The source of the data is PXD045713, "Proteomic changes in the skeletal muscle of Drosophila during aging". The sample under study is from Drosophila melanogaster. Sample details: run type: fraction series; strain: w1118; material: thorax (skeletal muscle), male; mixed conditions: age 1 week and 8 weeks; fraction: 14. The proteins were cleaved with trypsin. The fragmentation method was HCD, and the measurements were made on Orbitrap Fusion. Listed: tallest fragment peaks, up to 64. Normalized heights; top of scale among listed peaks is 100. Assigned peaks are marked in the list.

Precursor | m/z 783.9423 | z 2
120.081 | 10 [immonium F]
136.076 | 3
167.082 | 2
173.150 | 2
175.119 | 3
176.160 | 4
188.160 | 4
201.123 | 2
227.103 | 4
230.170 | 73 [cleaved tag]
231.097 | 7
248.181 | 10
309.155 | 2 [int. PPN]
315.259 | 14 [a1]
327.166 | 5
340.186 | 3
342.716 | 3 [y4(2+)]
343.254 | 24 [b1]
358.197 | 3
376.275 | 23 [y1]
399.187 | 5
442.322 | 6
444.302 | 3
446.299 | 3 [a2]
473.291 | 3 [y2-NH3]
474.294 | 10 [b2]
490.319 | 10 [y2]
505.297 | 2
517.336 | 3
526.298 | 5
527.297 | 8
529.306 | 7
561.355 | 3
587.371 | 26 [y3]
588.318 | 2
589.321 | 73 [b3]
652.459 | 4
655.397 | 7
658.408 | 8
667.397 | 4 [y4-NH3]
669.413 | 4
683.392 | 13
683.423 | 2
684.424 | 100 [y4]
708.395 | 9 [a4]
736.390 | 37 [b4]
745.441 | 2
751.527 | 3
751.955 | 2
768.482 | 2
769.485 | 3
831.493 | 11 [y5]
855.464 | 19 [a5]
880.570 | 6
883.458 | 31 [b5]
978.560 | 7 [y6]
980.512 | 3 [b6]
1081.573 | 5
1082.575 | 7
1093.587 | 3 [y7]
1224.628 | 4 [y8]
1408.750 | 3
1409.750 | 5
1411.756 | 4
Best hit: (tmt)-LMDFFPPNK(tmt) 0.99
Mods: a TMT 6/10/11-plex tag on the N-terminus and a TMT 6/10/11-plex tag on K9; Molecular formula: C69[13C]8H117N13[15N]2O17S; Mass error: +1.2 ppm; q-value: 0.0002; Taxon: Drosophila melanogaster; Order not shown by the fragments: none